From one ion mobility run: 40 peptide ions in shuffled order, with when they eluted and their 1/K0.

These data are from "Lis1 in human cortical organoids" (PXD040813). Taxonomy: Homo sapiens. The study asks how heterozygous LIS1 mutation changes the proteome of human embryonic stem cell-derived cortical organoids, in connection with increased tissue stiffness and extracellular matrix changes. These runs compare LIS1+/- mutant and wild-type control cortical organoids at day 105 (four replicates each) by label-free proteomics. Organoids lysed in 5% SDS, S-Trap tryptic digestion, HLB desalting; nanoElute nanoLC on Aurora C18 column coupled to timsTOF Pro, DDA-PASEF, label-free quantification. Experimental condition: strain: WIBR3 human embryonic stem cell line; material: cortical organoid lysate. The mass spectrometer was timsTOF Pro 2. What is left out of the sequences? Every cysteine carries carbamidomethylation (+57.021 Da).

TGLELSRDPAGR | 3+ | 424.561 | 21.8 min | 0.702
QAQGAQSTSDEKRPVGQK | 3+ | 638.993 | 3.8 min | 0.838
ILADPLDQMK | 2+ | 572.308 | 50.8 min | 0.869
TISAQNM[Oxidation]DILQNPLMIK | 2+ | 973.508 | 63.5 min | 1.105
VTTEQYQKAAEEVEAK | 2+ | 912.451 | 30.9 min | 1.118
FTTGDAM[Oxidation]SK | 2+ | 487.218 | 7.3 min | 0.792
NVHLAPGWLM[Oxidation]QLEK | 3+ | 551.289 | 58.4 min | 0.777
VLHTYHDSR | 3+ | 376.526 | 3.7 min | 0.697
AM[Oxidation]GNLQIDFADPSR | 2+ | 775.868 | 49.3 min | 0.964
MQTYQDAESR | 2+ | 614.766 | 11.7 min | 0.884
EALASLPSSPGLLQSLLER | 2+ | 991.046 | 86.2 min | 1.121
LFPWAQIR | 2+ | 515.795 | 59.4 min | 0.824
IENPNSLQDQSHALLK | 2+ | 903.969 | 37.5 min | 1.123
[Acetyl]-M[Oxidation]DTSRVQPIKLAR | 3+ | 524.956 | 30.6 min | 0.795
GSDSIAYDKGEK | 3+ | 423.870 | 8.0 min | 0.729
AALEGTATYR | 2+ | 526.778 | 17.0 min | 0.836
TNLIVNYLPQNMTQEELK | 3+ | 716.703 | 68.0 min | 0.857
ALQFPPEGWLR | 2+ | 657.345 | 68.0 min | 0.903
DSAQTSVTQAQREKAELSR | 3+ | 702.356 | 21.0 min | 0.917
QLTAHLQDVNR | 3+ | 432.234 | 19.9 min | 0.795
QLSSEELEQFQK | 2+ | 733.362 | 40.4 min | 0.965
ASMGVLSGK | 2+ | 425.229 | 18.5 min | 0.741
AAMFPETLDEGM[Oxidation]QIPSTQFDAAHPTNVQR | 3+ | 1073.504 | 60.2 min | 1.034
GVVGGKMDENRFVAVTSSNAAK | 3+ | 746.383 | 35.4 min | 0.924
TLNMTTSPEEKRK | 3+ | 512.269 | 9.0 min | 0.752
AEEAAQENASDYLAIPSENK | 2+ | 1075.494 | 48.2 min | 1.153
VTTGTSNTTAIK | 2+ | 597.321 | 10.8 min | 0.874
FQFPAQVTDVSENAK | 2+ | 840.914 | 54.0 min | 1.042
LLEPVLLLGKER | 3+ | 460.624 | 58.9 min | 0.784
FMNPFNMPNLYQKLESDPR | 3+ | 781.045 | 73.9 min | 0.978
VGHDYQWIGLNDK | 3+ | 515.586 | 42.8 min | 0.751
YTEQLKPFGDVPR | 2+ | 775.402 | 40.2 min | 1.026
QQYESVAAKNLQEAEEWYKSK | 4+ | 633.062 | 53.4 min | 0.872
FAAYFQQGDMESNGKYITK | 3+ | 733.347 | 45.8 min | 0.919
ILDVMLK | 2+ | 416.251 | 47.0 min | 0.747
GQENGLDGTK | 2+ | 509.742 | 4.4 min | 0.834
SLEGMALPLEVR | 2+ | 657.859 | 62.9 min | 0.940
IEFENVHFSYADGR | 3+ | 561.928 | 50.3 min | 0.775
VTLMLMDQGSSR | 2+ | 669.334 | 48.7 min | 0.926
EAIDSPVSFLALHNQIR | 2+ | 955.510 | 63.5 min | 1.112